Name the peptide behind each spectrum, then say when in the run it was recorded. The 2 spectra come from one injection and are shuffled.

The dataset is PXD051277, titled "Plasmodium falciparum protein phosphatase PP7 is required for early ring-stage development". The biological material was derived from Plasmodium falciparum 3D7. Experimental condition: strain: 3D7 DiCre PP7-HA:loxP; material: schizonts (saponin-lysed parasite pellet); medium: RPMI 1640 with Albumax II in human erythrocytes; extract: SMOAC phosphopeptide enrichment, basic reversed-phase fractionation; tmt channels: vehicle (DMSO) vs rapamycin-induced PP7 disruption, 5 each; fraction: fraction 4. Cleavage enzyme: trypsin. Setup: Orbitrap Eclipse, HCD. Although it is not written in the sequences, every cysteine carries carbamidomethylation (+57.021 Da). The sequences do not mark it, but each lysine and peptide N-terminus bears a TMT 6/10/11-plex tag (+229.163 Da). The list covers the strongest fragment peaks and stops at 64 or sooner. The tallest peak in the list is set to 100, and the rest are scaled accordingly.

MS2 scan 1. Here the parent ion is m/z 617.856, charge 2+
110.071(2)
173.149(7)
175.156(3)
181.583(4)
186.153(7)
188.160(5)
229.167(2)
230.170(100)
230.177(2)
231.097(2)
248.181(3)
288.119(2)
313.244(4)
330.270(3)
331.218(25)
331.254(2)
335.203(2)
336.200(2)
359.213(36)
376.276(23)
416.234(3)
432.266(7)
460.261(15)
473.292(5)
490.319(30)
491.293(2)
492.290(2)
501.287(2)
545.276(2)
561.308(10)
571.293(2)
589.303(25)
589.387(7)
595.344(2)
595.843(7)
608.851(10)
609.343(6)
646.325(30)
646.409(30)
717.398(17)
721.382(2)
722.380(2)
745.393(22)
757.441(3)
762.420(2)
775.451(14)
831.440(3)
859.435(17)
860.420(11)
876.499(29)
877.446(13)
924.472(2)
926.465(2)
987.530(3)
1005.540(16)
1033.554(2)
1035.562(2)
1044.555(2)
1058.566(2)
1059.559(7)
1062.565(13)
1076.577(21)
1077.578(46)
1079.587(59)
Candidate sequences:
* ETEGVNK, 0.99
What each peak is:
y1+: 376.276
y2+: 490.319
y3+: 589.387
y4+: 646.409
y5+: 775.451
y6+: 876.499
b1+: 359.213
b2+: 460.261
b3+: 589.303
b4+: 646.325
b5+: 745.393
b6+: 859.435
y2-NH3+: 473.292
y5-H2O+: 757.441
b3-H2O+: 571.293
a1+: 331.218
a2+: 432.266
a3+: 561.308
a5+: 717.398
a6+: 831.440
precursor-H2O++: 608.851
precursor-NH3++: 609.343
internal TE: 231.097
internal TEG: 288.119
whole tag: 230.170
Eluted at 28.6 min

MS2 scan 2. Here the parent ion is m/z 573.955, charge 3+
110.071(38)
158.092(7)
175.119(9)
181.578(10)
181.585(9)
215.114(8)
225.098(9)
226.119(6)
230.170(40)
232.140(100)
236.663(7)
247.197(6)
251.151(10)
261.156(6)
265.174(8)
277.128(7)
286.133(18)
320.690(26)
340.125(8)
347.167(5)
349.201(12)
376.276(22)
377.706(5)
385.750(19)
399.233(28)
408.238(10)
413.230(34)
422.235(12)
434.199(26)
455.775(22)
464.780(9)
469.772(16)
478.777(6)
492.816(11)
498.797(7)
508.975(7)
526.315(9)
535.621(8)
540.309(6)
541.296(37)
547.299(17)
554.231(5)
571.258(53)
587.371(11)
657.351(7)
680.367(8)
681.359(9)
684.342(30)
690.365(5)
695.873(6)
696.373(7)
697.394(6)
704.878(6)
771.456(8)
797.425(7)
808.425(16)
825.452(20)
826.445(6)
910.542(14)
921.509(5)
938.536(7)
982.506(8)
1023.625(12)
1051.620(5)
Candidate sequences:
* RNGT(+79.97)GQIIHSDGR, 0.99
What each peak is:
y1+: 175.119
y2+: 232.140
y3+: 347.167
y4+: 434.199
y5+: 571.258
y5++: 286.133
y6+: 684.342
y7+: 797.425
y9+: 982.506
y1-NH3+: 158.092
y2-NH3+: 215.114
y5-NH3+: 554.231
y5-H2O++: 277.128
b3-NH3+: 540.309
b4-H3PO4++: 320.690
b5-H3PO4+: 697.394
b5-H3PO4++: 349.201
b6-H3PO4+: 825.452
b6-H3PO4++: 413.230
b7-H3PO4+: 938.536
b7-H3PO4++: 469.772
b8-H3PO4+: 1051.620
b8-H3PO4++: 526.315
b11-H3PO4++: 695.873
precursor-H3PO4+++: 541.296
internal HS: 225.098
internal IH: 251.151
internal HSD: 340.125
Imm-H: 110.071
whole tag: 230.170
b11-H3PO4++ 13C: 696.373
Eluted at 26.3 min